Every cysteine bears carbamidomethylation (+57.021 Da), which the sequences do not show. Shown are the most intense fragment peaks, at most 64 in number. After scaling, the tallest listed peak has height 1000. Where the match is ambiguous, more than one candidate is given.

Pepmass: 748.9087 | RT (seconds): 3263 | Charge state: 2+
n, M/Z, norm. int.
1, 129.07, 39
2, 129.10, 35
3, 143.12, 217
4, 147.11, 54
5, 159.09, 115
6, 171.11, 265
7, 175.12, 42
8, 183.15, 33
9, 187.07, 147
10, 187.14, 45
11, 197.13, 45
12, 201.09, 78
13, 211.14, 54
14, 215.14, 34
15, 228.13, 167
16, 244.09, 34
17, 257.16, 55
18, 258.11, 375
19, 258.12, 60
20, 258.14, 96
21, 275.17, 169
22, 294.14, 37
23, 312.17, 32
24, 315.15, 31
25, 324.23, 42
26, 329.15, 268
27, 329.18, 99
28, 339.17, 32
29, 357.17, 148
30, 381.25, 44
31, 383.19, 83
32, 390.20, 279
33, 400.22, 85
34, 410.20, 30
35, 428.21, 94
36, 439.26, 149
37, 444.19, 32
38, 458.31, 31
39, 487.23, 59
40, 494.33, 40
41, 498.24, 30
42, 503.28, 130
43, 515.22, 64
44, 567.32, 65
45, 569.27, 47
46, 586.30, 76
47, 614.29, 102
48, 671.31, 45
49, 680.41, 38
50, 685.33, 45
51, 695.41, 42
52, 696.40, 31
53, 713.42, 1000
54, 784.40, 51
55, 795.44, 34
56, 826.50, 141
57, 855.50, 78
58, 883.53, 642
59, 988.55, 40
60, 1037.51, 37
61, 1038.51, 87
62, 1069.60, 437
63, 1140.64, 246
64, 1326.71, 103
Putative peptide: VAGEAWGLPLIDQK [99%]
PTMs: none | Chemical formula: C69H109N17O20 | Theoretical neutral mass: 1495.8035 Da | Mass error: -0.4 ppm | Bond coverage: 11 of 13 | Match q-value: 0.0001 | Taxon: Synechocystis sp.
Fragment ions:
ion	m/z
internal-AG	129.07
y1-H2O	129.10
a2	143.12
y1	147.11
immonium W	159.09
b2	171.11
internal-LP-CO	183.15
internal-GE	187.07
internal-EA	201.09
internal-LP	211.14
b3	228.13
internal-DQ	244.09
y2-H2O	257.16
internal-AGE	258.11
internal-AW	258.12
y2-NH3	258.14
y2	275.17
internal-AWG	315.15
internal-LPL	324.23
internal-AGEA	329.15
a4	329.18
b4-H2O	339.17
b4	357.17
internal-GLPL	381.25
y3	390.20
a5	400.22
b5-H2O	410.20
b5	428.21
internal-PLID	439.26
internal-GEAW	444.19
y4	503.28
internal-PLIDQ	567.32
a6	586.30
b6	614.29
b7	671.31
y6-H2O	695.41
y6-NH3	696.40
y6	713.42
b8	784.40
y7	826.50
y8	883.53
y9	1069.60
y10	1140.64
y12	1326.71

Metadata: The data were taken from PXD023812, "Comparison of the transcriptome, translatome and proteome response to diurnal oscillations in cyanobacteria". Organism: Synechocystis sp. PCC 6803 substr. GT-I. Sample details: strain: PCC 6803 substrain GT-I; material: cells; medium: BG-11; setting: turbidostat photobioreactor, artificial day-night light regime, 7% CO2. Digested with trypsin. Spectra were recorded on Q Exactive HF using HCD fragmentation.